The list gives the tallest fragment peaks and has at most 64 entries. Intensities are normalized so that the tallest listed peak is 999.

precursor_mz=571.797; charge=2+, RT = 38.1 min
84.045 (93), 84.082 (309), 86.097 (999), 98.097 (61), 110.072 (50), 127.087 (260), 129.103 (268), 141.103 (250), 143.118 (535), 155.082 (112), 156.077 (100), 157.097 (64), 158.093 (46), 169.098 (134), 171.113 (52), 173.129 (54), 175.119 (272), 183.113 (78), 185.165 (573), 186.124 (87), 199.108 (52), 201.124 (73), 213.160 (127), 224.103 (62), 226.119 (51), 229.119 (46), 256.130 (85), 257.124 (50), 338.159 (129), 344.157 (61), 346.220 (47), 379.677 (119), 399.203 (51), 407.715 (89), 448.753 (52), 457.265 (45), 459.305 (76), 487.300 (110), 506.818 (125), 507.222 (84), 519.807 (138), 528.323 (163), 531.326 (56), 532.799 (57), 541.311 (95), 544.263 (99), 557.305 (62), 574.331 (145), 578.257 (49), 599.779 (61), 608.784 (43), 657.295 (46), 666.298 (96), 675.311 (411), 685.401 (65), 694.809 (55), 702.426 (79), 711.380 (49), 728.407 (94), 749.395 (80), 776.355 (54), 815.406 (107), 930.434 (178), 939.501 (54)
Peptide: VIGPTPAYSTH (prob. 0.99)
Modifications: none; Formula: C52H79N13O16; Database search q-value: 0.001; Cleavage: one end was not made by the enzyme
Marked peaks: 156.077 = y1, 257.124 = y2, 344.157 = y3, 507.222 = y4, 578.257 = y5, 675.311 = y6, 338.159 = y6++, 776.355 = y7, 930.434 = y9, 213.160 = b2, 657.295 = y6-H2O, 379.677 = y7-H2O++, 185.165 = a2, 256.130 = internal GPT, 86.097 = imm. L/I, 110.072 = imm. H

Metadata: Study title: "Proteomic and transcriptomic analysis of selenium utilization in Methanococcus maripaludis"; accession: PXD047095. This sample is of Methanococcus maripaludis origin. Conditions of this sample: strain: JJ (DSM 2067); genome: CP026606; material: cells; medium: McSe medium. Proteins were proteolysed with trypsin. The measurements used Q Exactive as the mass spectrometer and HCD for fragmentation.